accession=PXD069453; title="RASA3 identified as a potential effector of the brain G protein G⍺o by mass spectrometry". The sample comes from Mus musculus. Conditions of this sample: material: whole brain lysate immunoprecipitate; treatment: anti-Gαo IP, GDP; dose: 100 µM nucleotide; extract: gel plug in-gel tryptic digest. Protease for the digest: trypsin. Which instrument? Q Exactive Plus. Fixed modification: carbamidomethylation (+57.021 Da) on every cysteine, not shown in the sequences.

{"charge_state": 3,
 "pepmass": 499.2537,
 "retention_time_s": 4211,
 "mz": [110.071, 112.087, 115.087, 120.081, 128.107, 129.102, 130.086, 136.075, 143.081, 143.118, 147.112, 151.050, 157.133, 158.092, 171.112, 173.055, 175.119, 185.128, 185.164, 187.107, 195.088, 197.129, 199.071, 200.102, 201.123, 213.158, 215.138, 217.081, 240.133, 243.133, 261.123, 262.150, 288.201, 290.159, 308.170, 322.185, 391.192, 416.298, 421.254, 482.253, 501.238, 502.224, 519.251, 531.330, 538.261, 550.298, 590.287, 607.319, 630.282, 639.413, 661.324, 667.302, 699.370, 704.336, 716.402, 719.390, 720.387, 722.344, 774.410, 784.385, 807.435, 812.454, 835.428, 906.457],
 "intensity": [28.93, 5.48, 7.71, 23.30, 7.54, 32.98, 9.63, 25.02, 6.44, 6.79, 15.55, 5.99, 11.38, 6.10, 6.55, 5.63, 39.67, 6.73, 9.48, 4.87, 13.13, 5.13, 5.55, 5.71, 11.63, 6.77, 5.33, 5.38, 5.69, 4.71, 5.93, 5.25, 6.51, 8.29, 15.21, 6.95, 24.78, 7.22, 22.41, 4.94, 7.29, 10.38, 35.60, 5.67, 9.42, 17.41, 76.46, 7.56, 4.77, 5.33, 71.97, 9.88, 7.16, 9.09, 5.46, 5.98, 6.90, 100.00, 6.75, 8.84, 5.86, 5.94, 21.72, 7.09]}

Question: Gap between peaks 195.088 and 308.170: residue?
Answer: The gap equals 113.082 and corresponds to leucine or isoleucine (L/I), which has a residue mass of 113.084.

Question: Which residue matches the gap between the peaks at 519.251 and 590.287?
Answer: Subtraction gives 71.036, which matches the residue mass of alanine (A) (71.037).

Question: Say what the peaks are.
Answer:
m/z 175.119: y1
m/z 391.192: y3
m/z 519.251: y4
m/z 590.287: y5
m/z 661.324: y6
m/z 774.410: y7
m/z 195.088: b2
m/z 308.170: b3
m/z 421.254: b4
m/z 550.298: b5
m/z 607.319: b6
m/z 722.344: b7
m/z 835.428: b8
m/z 906.457: b9
m/z 158.092: y1-NH3
m/z 501.238: y4-H2O
m/z 502.224: y4-NH3
m/z 290.159: b3-H2O
m/z 704.336: b7-H2O
m/z 807.435: a8
m/z 115.087: internal AA-CO
m/z 143.081: internal AA
m/z 143.118: internal GL-CO
m/z 157.133: internal IA-CO
m/z 171.112: internal GL
m/z 173.055: internal GD
m/z 185.128: internal IA
m/z 199.071: internal SE-H2O
m/z 200.102: internal AQ
m/z 215.138: internal LE-CO
m/z 217.081: internal SE
m/z 243.133: internal LE
m/z 110.071: immonium H
m/z 112.087: immonium R-NH3

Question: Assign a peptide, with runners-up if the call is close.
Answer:
1. HGLLEGDIAAQSER	99%

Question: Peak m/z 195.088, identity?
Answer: Peak m/z 195.088 -> b2: the first 2 residues (HG), charge 1+.